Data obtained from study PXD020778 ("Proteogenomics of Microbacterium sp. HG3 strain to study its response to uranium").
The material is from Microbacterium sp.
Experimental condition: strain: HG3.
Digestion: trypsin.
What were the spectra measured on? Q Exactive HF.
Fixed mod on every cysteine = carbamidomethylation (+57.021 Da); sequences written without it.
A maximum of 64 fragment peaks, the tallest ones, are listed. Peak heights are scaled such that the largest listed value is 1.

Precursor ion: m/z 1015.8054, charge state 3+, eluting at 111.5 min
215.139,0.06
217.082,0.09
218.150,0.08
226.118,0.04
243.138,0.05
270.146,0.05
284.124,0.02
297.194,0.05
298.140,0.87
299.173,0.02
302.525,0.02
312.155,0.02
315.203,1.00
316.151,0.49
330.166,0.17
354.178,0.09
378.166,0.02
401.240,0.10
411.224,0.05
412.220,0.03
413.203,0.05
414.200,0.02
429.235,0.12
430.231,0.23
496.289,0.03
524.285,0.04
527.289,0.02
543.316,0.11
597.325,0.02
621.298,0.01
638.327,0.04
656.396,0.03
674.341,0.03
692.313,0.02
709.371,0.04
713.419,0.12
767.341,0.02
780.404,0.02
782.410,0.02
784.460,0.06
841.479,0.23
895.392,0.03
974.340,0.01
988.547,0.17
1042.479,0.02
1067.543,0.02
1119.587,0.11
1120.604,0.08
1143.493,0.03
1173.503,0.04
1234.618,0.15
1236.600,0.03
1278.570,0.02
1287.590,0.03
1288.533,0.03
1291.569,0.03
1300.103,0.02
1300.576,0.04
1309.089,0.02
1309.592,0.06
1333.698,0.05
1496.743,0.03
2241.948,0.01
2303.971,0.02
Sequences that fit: {"VSELPAGQGLNAATGEYVDM[Oxidation]FGAGIIDPAK, carrying a calcium ion in place of two protons (+37.947 Da) at an undetermined site": "40%"}
Precursor neutral mass: 3044.394 Da
Marked peaks: internal SE at 217.082, y(2) at 218.150, internal PAG at 226.118, internal DPA at 284.124, y(3)-H2O at 297.194, b(3)-H2O at 298.140, internal QGL at 299.173, internal SEL-H2O at 312.155, y(3) at 315.203, b(3) at 316.151, internal SEL at 330.166, internal PAGQ at 354.178, a(4) at 401.240, b(4)-H2O at 411.224, y(4)-H2O at 412.220, y(4)-NH3 at 413.203, b(4) at 429.235, y(4) at 430.231, internal PAGQGL at 524.285, y(5) at 543.316, b(6) at 597.325, y(6) at 656.396, y(7) at 713.419, y(14)-NH3(2+) at 767.341, b(8) at 782.410, y(8) at 784.460, y(9) at 841.479, y(10) at 988.547, b(12)-H2O at 1119.587, y(26)-H2O(2+) at 1300.103, y(26)(2+) at 1309.089, y(26)(2+) 13C at 1309.592